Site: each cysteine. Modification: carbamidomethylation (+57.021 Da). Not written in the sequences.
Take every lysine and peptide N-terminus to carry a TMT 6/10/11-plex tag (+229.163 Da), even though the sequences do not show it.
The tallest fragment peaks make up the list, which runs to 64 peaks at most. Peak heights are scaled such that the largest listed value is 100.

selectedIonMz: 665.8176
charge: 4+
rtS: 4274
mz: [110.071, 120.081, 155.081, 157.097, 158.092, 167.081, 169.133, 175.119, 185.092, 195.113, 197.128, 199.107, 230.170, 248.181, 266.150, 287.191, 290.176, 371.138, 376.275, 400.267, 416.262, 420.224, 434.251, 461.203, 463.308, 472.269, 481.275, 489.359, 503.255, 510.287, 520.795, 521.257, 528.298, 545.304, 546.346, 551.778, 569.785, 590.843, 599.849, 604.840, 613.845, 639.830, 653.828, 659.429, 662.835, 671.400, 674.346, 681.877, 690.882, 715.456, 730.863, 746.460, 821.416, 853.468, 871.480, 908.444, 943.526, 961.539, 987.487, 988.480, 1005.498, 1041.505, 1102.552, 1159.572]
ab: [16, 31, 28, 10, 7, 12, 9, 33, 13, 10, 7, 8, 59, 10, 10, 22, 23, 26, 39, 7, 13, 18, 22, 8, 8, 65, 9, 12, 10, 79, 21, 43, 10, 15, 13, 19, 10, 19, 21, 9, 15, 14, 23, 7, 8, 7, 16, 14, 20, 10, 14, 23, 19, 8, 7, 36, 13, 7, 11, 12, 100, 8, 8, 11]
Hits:
- GPGS[+79.9663]PPRT[+79.9663]PPAPGPPSFEEQLR | confident
Modifications: phosphorylation on S4 and phosphorylation on T8
Source protein: Ankyrin repeat domain-containing protein 13D (ANKRD13D, Q6ZTN6)
Position in protein: 549-570
Taxon: Homo sapiens
Order not shown by the fragments: P2-P12, Q20-L21
Fragment matches: immonium F = 120.081; PG internal = 155.081; PS-CO internal = 157.097; y1-NH3+ = 158.092; PS-H2O internal = 167.081; y1+ = 175.119; PS internal = 185.092; PP internal = 195.113; intact tag = 230.170; PPA internal = 266.150; b1+ = 287.191; y3+ = 416.262; PPAPG internal = 420.224; PSFE internal = 461.203; y8++ = 503.255; b4-H3PO4+ = 510.287; b8-H3PO4++ = 521.257; y4+ = 545.304; y9++ = 551.778; b9-H3PO4++ = 569.785; b11-H3PO4++ = 653.828; y5+ = 674.346; b13-H3PO4++ = 730.863; y6+ = 821.416; y7+ = 908.444; y8-H2O+ = 987.487; y8-NH3+ = 988.480; y8+ = 1005.498; b8-H3PO4+ = 1041.505; y9+ = 1102.552; y10+ = 1159.572

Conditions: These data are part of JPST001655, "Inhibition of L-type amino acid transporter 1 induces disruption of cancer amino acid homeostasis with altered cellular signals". The sample was obtained from Homo sapiens. Peptides were generated by digestion with trypsin. Which instrument? Q Exactive.